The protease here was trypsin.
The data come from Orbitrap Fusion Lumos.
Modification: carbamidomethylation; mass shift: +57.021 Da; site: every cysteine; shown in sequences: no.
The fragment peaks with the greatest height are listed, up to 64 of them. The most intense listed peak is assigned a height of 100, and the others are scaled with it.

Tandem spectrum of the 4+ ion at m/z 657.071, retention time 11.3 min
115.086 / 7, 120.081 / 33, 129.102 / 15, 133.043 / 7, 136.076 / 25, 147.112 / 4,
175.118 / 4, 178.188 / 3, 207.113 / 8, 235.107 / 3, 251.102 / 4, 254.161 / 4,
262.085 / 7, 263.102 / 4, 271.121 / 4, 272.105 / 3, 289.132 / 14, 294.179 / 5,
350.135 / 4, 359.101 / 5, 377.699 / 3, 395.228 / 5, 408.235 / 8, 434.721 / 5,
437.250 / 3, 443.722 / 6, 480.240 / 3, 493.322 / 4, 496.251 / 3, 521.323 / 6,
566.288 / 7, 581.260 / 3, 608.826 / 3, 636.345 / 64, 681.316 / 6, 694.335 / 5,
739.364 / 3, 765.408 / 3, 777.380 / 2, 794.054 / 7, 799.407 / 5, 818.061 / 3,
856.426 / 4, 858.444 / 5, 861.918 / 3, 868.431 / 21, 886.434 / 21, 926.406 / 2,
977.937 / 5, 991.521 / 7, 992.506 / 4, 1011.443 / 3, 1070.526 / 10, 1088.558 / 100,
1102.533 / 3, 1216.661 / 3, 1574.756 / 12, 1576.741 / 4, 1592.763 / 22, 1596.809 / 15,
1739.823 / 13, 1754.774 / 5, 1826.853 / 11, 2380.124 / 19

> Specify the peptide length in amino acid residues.
22 residues.

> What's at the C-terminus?
Lysine [K].

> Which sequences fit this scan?
  RPPGLDYSFDTCKPPEEQLTFK, near certain

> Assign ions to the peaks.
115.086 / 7 n/a, 120.081 / 33 Imm-F, 129.102 / 15 y1-18, 133.043 / 7 Imm-C(cam), 136.076 / 25 Imm-Y, 147.112 / 4 y1,
175.118 / 4 n/a, 178.188 / 3 n/a, 207.113 / 8 int(SF-28), 235.107 / 3 int(SF), 251.102 / 4 int(YS), 254.161 / 4 b2,
262.085 / 7 int(TC), 263.102 / 4 int(FD), 271.121 / 4 n/a, 272.105 / 3 n/a, 289.132 / 14 int(CK), 294.179 / 5 y2,
350.135 / 4 int(SFD), 359.101 / 5 n/a, 377.699 / 3 n/a, 395.228 / 5 y3, 408.235 / 8 b4, 434.721 / 5 b8-18^2+,
437.250 / 3 n/a, 443.722 / 6 b8^2+, 480.240 / 3 int(PPGLD), 493.322 / 4 a5, 496.251 / 3 y8^2+, 521.323 / 6 b5,
566.288 / 7 n/a, 581.260 / 3 n/a, 608.826 / 3 y10^2+, 636.345 / 64 b6, 681.316 / 6 n/a, 694.335 / 5 int(PPEEQL),
739.364 / 3 y12^2+, 765.408 / 3 y6, 777.380 / 2 n/a, 794.054 / 7 n/a, 799.407 / 5 b7, 818.061 / 3 n/a,
856.426 / 4 n/a, 858.444 / 5 a8, 861.918 / 3 y14-17^2+, 868.431 / 21 b8-18, 886.434 / 21 b8, 926.406 / 2 n/a,
977.937 / 5 n/a, 991.521 / 7 y8, 992.506 / 4 n/a, 1011.443 / 3 n/a, 1070.526 / 10 n/a, 1088.558 / 100 y9,
1102.533 / 3 n/a, 1216.661 / 3 y10, 1574.756 / 12 y13-18, 1576.741 / 4 n/a, 1592.763 / 22 y13, 1596.809 / 15 n/a,
1739.823 / 13 y14, 1754.774 / 5 n/a, 1826.853 / 11 y15, 2380.124 / 19 n/a

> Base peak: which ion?
The peak at m/z 1088.558 comes from y9, that is, the last 9 residues (PPEEQLTFK), charge 1+.